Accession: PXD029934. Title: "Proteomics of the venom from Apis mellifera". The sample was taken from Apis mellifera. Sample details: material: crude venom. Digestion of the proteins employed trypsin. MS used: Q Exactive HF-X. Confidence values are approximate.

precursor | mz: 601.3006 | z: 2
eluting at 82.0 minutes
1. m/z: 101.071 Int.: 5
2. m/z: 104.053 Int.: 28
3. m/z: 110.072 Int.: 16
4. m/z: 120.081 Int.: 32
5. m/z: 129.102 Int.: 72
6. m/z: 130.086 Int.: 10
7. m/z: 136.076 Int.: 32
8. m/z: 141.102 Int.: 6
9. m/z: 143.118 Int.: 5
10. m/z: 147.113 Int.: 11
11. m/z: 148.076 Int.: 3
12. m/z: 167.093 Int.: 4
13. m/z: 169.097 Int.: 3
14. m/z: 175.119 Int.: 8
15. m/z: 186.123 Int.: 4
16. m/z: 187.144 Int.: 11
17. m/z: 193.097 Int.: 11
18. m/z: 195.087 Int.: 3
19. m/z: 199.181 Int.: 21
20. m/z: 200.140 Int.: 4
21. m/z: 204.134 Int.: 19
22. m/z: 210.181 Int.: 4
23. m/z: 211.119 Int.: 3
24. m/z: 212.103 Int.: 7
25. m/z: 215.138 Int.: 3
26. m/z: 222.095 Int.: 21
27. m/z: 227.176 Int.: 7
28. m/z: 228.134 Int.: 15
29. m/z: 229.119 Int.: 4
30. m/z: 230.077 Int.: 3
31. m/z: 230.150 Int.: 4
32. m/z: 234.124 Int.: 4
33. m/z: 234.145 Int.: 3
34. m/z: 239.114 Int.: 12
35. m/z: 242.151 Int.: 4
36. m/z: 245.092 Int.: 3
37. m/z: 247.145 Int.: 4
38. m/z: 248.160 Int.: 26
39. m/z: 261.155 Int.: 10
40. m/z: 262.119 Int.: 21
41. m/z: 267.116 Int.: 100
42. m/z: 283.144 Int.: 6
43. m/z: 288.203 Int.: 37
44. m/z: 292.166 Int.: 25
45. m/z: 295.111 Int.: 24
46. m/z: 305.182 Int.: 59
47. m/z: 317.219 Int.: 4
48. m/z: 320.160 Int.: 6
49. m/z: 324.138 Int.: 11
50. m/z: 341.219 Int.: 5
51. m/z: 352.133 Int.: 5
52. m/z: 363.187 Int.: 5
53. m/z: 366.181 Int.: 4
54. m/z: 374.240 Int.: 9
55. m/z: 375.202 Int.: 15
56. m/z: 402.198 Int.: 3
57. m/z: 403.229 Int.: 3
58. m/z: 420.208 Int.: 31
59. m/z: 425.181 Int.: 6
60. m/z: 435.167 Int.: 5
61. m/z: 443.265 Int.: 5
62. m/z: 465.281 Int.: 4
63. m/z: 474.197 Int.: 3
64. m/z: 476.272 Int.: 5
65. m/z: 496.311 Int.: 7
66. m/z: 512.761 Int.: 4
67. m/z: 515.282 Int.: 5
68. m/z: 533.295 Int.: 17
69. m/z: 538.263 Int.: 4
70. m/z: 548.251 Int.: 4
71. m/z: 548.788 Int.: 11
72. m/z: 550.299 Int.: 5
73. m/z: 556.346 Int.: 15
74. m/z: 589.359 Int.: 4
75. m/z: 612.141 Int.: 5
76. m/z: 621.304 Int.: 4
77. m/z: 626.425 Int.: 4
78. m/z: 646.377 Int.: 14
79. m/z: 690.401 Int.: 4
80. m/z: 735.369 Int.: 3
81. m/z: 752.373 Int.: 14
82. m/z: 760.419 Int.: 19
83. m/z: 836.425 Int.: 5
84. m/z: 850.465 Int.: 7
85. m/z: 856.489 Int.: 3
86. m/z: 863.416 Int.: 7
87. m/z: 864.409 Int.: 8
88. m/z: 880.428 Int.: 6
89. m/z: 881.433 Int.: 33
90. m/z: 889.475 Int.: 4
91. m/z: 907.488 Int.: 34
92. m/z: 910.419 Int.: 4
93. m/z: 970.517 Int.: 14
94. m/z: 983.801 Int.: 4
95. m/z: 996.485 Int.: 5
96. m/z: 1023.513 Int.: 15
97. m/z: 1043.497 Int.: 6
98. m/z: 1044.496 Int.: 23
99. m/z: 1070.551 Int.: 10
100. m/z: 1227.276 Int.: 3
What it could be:
1) MYFNLID[Carbamidomethyl]TK [75%]
Precursor neutral mass: 1200.587 Da
Fragment ions:
104.053 imm M
120.081 imm F
129.102 y1-H2O
130.086 y1-NH3
136.076 imm Y
147.113 y1
230.150 y2-H2O
248.160 y2
267.116 a2
295.111 b2
341.219 int(NLI)
375.202 int(FNL)
402.198 y3-H2O
420.208 y3
425.181 int(YFN)
515.282 y4-H2O
533.295 y4
538.263 int(YFNL)
646.377 y5
760.419 y6
889.475 y7-H2O
907.488 y7
1070.551 y8